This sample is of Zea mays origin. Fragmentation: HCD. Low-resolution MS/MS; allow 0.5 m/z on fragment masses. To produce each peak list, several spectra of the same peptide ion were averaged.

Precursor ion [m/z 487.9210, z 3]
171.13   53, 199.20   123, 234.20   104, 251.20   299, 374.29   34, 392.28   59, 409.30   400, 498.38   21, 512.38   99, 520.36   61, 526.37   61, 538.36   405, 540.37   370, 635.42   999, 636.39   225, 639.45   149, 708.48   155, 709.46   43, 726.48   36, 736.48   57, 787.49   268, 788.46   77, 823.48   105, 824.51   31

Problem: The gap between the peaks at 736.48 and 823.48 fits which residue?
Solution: gap=87.00; residue=serine (S); residue mass=87.03

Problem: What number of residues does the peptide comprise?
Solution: The peptide has 13 residues.

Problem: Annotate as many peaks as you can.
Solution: 409.30 y3 +YAR; 538.36 y4 +E; 635.42 y5 +P; 736.48 y6 +T; 823.48 y7 +S; 251.20 b2 +LH; 540.37 b5 +AFA; 639.45 b6 +V; 726.48 b7 +S; 392.28 y3-NH3; 520.36 y4-H2O; 234.20 b2-NH3; 708.48 b7-H2O; 512.38 a5; 636.39 y5 isotope; 709.46 b7-H2O isotope; 824.51 y7 isotope

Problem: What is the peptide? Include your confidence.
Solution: LHAFAVSTPEYAR, confident, 99%

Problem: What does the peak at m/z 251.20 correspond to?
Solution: m/z 251.20 is labelled b2, which refers to the first 2 residues (LH), charge 1+.

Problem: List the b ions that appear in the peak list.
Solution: b2, b5, b6 and b7.

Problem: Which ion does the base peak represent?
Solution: Ion: y5. m/z: 635.42. Corresponds to the last 5 residues (PEYAR), charge 1+.